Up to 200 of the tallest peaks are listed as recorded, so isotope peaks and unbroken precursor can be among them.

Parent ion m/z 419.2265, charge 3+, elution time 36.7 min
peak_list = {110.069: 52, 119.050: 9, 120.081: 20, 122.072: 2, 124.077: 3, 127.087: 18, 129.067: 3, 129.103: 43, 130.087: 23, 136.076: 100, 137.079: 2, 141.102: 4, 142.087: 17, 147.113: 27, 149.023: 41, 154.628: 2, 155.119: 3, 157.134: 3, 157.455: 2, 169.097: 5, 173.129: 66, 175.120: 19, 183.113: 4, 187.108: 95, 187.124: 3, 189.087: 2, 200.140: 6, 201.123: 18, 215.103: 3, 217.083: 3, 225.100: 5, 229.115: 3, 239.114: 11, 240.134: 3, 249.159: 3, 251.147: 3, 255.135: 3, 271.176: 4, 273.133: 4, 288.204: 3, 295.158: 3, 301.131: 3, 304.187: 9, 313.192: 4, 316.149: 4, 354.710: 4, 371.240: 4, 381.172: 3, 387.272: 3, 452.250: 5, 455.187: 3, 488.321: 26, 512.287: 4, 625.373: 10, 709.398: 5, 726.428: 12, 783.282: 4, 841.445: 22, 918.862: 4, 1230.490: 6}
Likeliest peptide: DVSLDTHTVLR
Estimated confidence: near certain, 99%
Modified residues: none | Elemental formula: C53H90N16O19 | Calculated monoisotopic mass: 1254.6568 Da | Bonds covered: 8 of 10 | From protein: Uncharacterized protein TP-0789 domain-containing protein (TPE_2750, S5ZRA6) | Protein positions: 146-156 | Residues the ladder does not order: D1-V2, S3-L4
Peak identities: 110.069 immonium H, 175.120 y(1), 187.108 a(2), 215.103 b(2), 271.176 y(2)-17, 288.204 y(2), 304.187 y(5)-18^2+, 313.192 y(5)^2+, 316.149 int SLD, 354.710 y(6)-18^2+, 387.272 y(3), 455.187 int DTHT, 488.321 y(4), 512.287 y(9)-18^2+, 625.373 y(5), 709.398 y(6)-17, 726.428 y(6), 841.445 y(7)

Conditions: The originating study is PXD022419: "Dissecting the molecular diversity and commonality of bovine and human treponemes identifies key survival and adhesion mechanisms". enzyme=trypsin. The peptides were measured on Q Exactive.